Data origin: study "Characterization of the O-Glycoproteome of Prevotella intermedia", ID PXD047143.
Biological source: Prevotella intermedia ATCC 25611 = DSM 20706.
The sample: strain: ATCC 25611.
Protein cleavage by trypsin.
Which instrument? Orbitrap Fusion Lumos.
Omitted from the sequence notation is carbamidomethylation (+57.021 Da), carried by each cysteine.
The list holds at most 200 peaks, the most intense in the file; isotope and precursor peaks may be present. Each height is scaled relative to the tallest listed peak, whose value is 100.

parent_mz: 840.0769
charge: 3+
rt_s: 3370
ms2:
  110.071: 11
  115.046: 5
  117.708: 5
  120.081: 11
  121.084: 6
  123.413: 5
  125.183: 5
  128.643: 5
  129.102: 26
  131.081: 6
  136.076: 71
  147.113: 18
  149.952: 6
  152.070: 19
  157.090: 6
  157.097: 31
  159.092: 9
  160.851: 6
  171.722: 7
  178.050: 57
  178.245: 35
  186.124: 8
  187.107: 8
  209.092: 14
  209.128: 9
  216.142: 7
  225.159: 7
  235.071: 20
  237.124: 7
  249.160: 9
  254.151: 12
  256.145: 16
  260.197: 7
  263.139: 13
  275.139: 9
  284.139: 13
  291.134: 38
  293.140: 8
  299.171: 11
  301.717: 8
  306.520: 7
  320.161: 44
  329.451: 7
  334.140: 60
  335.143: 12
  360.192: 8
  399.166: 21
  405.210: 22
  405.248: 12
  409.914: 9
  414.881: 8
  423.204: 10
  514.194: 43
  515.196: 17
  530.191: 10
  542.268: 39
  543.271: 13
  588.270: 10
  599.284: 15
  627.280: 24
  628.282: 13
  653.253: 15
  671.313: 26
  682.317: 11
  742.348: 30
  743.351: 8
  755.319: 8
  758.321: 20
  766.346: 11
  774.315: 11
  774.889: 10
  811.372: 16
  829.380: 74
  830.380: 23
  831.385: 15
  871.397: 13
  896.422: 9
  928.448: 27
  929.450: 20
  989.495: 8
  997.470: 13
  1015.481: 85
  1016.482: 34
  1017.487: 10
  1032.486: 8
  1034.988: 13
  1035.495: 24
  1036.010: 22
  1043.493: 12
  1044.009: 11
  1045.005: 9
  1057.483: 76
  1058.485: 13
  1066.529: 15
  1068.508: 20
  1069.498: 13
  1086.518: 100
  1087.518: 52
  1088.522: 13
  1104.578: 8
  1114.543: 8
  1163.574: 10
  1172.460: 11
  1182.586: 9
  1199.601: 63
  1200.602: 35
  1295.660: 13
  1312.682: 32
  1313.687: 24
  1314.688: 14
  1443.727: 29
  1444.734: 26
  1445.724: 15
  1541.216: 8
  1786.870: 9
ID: VGYLPWDDIM[+15.9949]LLASVSAEHNGSK (fairly confident, 95%)
Mods: oxidation on M10; Formula: C112H172N28O36S; Precursor mass error: -4.8 ppm; Share of listed intensity explained: 58%; Backbone bonds with an ion: 15 of 22; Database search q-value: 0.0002; Order taken from the database: V1-G2, P5-M10, G21-S22
Matched peaks:
- 1086.518: y11
- 1015.481: y10
- 829.380: y8
- 136.076: Imm-Y
- 1199.601: y12
- 1087.518: y11 13C
- 320.161: b3
- 514.194: internal-PWDD
- 542.268: y5
- 1200.602: y12 13C
- 1016.482: y10 13C
- 1312.682: y13
- 157.097: b2
- 742.348: y7
- 928.448: y9
- 129.102: a2
- 671.313: y6
- 627.280: internal-PWDDI
- 1313.687: y13 13C
- 1035.495: y19-NH3^2 13C
- 830.380: y8 13C
- 405.210: y4
- 399.166: internal-PWD
- 1068.508: y11-H2O
- 929.450: y9 13C
- 147.113: y1
- 515.196: internal-PWDD 13C
- 256.145: internal-PW-CO
- 811.372: y8-H2O
- 831.385: y8 13C2
- 1314.688: y13 13C2
- 284.139: internal-PW
- 1295.660: y13-NH3
- 1088.522: y11 13C2
- 997.470: y10-H2O
- 1069.498: y11-NH3
- 1034.988: y19-NH3^2
- 628.282: internal-PWDDI 13C
- 543.271: y5 13C
- 1043.493: y19^2
- 110.071: Imm-H
- 774.315: internal-PWDDIM[+15.9949]
- 1017.487: y10 13C2
- 1182.586: y12-NH3
- 159.092: Imm-W
- 1114.543: b20^2
- 743.351: y7 13C
- 187.107: internal-SV